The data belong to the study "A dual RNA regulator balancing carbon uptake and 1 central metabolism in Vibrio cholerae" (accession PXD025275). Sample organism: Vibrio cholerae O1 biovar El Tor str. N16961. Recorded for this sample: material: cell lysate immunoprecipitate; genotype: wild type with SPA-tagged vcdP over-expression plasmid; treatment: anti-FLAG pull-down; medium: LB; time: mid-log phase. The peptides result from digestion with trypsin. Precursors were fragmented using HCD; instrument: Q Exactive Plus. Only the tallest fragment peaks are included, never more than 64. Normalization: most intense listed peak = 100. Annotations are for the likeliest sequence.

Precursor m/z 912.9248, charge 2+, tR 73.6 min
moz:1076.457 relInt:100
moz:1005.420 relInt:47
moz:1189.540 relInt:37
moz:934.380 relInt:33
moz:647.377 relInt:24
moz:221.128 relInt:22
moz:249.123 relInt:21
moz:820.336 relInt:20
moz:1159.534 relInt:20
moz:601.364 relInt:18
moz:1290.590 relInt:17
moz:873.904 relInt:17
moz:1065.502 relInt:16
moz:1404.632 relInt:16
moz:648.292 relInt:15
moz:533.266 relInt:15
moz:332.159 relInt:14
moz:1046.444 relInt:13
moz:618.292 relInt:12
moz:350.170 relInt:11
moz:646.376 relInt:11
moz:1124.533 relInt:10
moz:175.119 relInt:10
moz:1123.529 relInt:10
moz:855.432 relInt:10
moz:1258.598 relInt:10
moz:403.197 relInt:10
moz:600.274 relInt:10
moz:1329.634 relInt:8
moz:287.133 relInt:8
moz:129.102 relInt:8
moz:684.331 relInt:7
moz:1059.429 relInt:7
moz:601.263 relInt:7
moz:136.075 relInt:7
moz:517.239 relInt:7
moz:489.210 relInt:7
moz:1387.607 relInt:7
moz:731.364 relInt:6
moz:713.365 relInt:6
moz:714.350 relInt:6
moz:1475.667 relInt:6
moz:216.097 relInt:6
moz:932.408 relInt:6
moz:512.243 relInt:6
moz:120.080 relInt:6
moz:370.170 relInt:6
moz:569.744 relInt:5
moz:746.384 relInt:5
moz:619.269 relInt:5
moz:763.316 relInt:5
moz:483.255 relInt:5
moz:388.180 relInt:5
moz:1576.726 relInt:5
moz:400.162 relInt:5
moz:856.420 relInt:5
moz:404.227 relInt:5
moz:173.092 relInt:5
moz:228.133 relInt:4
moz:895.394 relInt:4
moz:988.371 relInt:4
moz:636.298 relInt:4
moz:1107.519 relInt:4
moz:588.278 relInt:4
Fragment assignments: 175.12: y1 +R; 404.23: y3 +QT; 533.27: y4 +E; 648.29: y5 +D; 763.32: y6 +D; 820.34: y7 +G; 934.38: y8 +N; 1005.42: y9 +A; 1076.46: y10 +A; 1189.54: y11 +I; 1290.59: y12 +T; 1404.63: y13 +N; 1475.67: y14 +A; 1576.73: y15 +T; 249.12: b2 +TF; 350.17: b3 +T; 636.30: b6 +ANT; 1059.43: y10-NH3; 1387.61: y13-NH3; 332.16: b3-H2O; 403.20: b4-H2O; 517.24: b5-H2O; 618.29: b6-H2O; 619.27: b6-NH3; 731.36: b7-H2O; 1159.53: b12-H2O; 221.13: a2; 173.09: TA internal; 216.10: NT internal; 287.13: TAN internal; 388.18: TANT internal; 120.08: imm. F
Ranked matches:
1. TFTANTIAANGDDEQTR	0.99
Mods: none
Formula: C74H117N23O31
Calculated mass: 1823.8286 Da
Error: +3.5 ppm
Bond coverage: 14 of 16
Protein: tRNA N6-adenosine threonylcarbamoyltransferase (tsaD, A5F9E8)
Neutral mass: 1823.835 Da
Order not shown by the fragments: T1-F2, Q15-T16